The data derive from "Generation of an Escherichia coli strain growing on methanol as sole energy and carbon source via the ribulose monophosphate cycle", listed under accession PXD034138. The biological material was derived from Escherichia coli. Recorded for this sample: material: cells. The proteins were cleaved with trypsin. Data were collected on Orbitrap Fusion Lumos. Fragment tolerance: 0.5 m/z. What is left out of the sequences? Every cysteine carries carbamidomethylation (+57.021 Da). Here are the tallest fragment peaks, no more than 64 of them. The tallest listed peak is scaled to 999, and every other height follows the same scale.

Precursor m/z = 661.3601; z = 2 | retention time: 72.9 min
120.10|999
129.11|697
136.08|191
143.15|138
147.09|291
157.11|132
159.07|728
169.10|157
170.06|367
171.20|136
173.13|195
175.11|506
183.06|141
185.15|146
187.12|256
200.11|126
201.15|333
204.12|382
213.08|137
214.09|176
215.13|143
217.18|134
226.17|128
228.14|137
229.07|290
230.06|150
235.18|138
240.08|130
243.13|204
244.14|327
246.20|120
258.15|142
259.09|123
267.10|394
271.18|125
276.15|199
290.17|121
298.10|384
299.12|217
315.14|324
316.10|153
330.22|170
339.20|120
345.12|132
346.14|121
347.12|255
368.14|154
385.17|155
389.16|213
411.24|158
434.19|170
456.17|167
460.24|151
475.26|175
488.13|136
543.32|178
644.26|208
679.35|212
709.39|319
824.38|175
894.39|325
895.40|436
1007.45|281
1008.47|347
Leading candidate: WQIANGIQHVR, very high, 99%
Modified residues: none
Molecular formula: C59H92N20O15
Theoretical neutral mass: 1320.7051 Da
Intensity explained: 16%
Backbone bonds with an ion: 5 of 10
Source protein: Cytosine deaminase (codA, P25524)
Position in protein: 111-121
Protein's organism: Escherichia coli
Precursor neutral mass: 1320.706 Da
Ions assigned: 175.11 (y1) | 411.24 (y3) | 709.39 (y6) | 894.39 (y8) | 1007.45 (y9) | 315.14 (b2) | 157.11 (y1-H2O) | 298.10 (b2-NH3)